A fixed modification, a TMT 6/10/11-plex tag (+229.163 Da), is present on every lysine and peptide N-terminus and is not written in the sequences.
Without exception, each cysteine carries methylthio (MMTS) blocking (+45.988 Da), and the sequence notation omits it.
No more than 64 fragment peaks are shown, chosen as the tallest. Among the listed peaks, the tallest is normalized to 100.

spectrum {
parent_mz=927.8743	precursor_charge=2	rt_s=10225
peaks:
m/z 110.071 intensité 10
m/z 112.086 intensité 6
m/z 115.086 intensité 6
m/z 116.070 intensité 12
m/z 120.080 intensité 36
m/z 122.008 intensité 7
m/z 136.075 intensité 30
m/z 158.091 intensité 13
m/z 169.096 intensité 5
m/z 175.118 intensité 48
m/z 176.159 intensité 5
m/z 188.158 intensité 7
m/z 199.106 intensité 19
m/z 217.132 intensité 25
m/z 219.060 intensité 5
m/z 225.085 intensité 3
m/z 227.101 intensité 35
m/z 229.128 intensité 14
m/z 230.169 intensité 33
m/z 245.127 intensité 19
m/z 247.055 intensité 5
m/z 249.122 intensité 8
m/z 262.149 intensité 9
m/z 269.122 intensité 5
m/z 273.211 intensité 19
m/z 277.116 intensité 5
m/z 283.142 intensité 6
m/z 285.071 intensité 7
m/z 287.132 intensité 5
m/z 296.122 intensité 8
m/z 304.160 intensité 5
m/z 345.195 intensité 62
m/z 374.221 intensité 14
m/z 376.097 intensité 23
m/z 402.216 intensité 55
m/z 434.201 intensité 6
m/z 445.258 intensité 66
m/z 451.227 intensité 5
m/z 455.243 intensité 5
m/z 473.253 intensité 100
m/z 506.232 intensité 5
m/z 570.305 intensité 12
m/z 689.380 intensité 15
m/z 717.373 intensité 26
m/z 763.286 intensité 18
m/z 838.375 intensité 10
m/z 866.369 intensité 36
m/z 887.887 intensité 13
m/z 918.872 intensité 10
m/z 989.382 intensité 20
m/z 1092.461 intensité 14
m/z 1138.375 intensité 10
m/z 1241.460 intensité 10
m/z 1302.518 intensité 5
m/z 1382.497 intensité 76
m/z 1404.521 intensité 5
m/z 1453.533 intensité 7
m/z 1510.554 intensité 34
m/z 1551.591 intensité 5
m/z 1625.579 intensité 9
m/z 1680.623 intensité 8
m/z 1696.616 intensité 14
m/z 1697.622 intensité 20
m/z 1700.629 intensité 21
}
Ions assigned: 175.118 y1 +R, 304.160 y2 +E, 451.227 y3 +F, 763.286 y5 +CY, 989.382 y7 +PE, 1138.375 y8 +C, 1382.497 y10 +PF, 1453.533 y11 +A, 1510.554 y12 +G, 345.195 b1 +D, 402.216 b2 +G, 473.253 b3 +A, 570.305 b4 +P, 717.373 b5 +F, 866.369 b6 +C, 1092.461 b8 +PE, 1241.460 b9 +C, 1404.521 b10 +Y, 1551.591 b11 +F, 1680.623 b12 +E, 158.091 y1-NH3, 287.132 y2-NH3, 434.201 y3-NH3, 455.243 b3-H2O, 374.221 a2, 445.258 a3, 689.380 a5, 838.375 a6, 918.872 parent-H2O++, 169.096 int AP, 199.106 int PE-CO, 217.132 int PF-CO, 219.060 int CP-CO, 227.101 int PE, 245.127 int PF, 247.055 int CP, 249.122 int FE-CO, 277.116 int FE, 376.097 int CPE, 112.086 Imm-R-NH3, 120.080 Imm-F, 136.075 Imm-Y, 230.169 whole tag
First choice: DGAPFCPECYFER (0.99)
Molecular formula: C78[13C]4H116N17[15N]O23S4; Calculated mass: 1853.7448 Da; Precursor mass error: -5.8 ppm; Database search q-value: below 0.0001; Measured neutral mass: 1853.734 Da; Order not shown by the fragments: P7-E8

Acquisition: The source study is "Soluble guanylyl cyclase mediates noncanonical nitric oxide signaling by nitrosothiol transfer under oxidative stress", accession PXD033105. Species in the dataset: Mus musculus and Rattus norvegicus. The protease here was trypsin. Data acquired on Q Exactive HF.